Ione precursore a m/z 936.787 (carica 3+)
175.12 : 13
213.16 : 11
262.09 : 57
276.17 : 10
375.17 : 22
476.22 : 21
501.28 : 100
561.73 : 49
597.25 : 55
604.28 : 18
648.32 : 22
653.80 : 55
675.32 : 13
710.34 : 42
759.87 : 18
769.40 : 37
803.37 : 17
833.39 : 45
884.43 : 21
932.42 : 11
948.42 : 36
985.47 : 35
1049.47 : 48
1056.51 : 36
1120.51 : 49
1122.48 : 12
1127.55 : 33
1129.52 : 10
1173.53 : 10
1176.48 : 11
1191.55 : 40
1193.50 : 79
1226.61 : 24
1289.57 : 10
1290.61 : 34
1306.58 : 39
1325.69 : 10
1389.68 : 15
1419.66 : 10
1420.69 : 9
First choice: NMITGAAQM[Dioxidation]DGAIIVVAATDGQM[Oxidation]PQTR [45%] or NM[Dioxidation]ITGAAQMDGAIIVVAATDGQM[Oxidation]PQTR [35%]
The doubt is over which residue is modified.
Source protein: Elongation factor Tu, mitochondrial (TUF1, P02992)
Location: 127-153
Fragment annotation for the first candidate: 175.12 is y1 | 213.16 is internal IV | 276.17 is y2 | 501.28 is y4 | 648.32 is y5 | 769.40 is y7-CH4SO | 833.39 is y7 | 884.43 is y8-CH4SO | 948.42 is y8 | 985.47 is y9-CH4SO | 1049.47 is y9 | 1056.51 is y10-CH4SO | 1120.51 is y10 | 1127.55 is y11-CH4SO | 1173.53 is y11-H2O | 1176.48 is b12-NH3 | 1191.55 is y11 | 1193.50 is b12 | 1226.61 is y12-CH4SO | 1290.61 is y12 | 1306.58 is b13 | 1325.69 is y13-CH4SO | 1389.68 is y13 | 1419.66 is b14

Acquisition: organism=Saccharomyces cerevisiae. Sample conditions: material: mitochondria; genotype: fmp40 deletion; method: Orbitrap Exploris 480, DDA positive mode. Proteins were digested with trypsin. Fragmentation technique: HCD.